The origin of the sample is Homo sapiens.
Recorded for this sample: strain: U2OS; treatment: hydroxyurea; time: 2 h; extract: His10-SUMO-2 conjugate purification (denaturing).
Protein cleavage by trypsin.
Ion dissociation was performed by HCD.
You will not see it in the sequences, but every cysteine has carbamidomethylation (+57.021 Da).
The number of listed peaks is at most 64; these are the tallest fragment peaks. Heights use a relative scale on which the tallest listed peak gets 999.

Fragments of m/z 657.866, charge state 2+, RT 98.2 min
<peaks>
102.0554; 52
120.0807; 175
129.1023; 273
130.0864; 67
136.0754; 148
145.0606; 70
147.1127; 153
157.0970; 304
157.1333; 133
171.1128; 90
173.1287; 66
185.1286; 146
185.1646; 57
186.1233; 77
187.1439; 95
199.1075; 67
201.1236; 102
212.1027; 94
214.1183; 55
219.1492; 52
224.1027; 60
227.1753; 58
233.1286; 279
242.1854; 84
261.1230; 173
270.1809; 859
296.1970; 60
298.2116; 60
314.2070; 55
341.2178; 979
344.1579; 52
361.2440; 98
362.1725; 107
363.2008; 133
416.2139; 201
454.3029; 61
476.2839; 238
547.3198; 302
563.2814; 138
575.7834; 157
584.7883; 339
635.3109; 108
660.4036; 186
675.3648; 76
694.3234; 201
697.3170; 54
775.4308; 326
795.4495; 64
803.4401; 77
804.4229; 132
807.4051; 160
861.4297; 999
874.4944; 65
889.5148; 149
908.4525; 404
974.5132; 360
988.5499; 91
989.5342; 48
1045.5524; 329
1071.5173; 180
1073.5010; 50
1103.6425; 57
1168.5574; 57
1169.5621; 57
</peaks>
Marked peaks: 147.1127 [y_1]; 361.2440 [y_3]; 675.3648 [y_6]; 861.4297 [y_8]; 974.5132 [y_9]; 1045.5524 [y_10]; 157.0970 [b_1]; 270.1809 [b_2]; 341.2178 [b_3]; 454.3029 [b_4]; 130.0864 [y_1-17]; 129.1023 [a_1]; 242.1854 [a_2]; 157.1333 [internal IA-28]; 171.1128 [internal LG]; 185.1286 [internal IA]; 298.2116 [internal IAL]; 102.0554 [E immonium]
Top hit: (+43.01)-LIALGEENATLK (very strong)
Modifications: carbamylation on the N-terminus
Elemental formula: C57H99N15O20
Explained intensity: 47%
Bonds covered: 7 of 11
Protein's organism: Homo sapiens
Observed mass: 1313.717 Da